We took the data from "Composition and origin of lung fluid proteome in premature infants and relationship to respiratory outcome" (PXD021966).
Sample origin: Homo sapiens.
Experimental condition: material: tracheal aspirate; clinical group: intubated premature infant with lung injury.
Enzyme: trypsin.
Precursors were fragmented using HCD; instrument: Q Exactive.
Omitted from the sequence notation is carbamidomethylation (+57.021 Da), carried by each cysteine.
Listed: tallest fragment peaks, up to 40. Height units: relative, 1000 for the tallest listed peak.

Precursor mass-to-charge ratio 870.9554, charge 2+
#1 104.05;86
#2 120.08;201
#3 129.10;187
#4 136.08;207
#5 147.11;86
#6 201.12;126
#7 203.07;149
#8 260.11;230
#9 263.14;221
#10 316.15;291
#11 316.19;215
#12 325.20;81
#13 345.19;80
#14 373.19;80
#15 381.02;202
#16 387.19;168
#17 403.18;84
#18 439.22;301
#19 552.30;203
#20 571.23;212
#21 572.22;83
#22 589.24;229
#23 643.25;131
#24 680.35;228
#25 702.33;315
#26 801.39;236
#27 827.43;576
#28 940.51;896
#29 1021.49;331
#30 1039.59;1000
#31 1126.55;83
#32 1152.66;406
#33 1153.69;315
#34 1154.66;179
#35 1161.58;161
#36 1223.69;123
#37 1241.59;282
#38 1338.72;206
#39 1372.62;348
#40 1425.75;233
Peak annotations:
* 147.11 = y1 +K
* 439.22 = y3 +YE
* 552.30 = y4 +L
* 680.35 = y5 +Q
* 827.43 = y6 +F
* 940.51 = y7 +I
* 1039.59 = y8 +V
* 1152.66 = y9 +L
* 1223.69 = y10 +A
* 1338.72 = y11 +D
* 1425.75 = y12 +S
* 203.07 = b2 +SD
* 316.15 = b3 +L
* 403.18 = b4 +S
* 589.24 = b6 +DA
* 702.33 = b7 +L
* 801.39 = b8 +V
* 129.10 = y1-H2O
* 571.23 = b6-H2O
* 201.12 = internal-LS
* 387.19 = internal-LSDA
* 120.08 = F immonium
* 136.08 = Y immonium
Best hit: SDLSDALVIFQLYEK, probability 99%
Modified residues: none | Elemental formula: C80H125N17O26 | Calculated monoisotopic mass: 1739.8982 Da | Share of listed intensity explained: 68% | Bond coverage: 12 of 14 | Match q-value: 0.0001 | Protein: Plastin-2 (LCP1, P13796) | Residues: 418-432 | Residues the ladder does not order: S1-D2, Y13-E14